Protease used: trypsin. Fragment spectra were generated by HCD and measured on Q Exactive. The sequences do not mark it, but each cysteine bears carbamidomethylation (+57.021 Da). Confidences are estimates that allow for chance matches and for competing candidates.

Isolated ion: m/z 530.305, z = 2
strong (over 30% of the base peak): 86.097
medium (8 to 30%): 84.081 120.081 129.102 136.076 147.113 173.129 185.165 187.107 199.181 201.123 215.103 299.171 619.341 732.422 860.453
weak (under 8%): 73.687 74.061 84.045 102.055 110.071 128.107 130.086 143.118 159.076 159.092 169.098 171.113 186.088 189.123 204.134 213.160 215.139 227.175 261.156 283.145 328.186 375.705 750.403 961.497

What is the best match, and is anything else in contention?
VDIINSTLGK (99%)

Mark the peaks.
imm. T: 74.061
imm. K-NH3: 84.081
imm. L/I: 86.097
y1-H2O: 129.102
y1-NH3: 130.086
y1: 147.113
a2: 187.107
y2: 204.134
b2: 215.103
b3: 328.186
y6: 619.341
y7: 732.422

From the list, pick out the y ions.
y1, y2, y6 and y7.

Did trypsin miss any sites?
Zero.

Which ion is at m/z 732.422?
The m/z 732.422 peak is y7, meaning the last 7 residues (INSTLGK), charge 1+.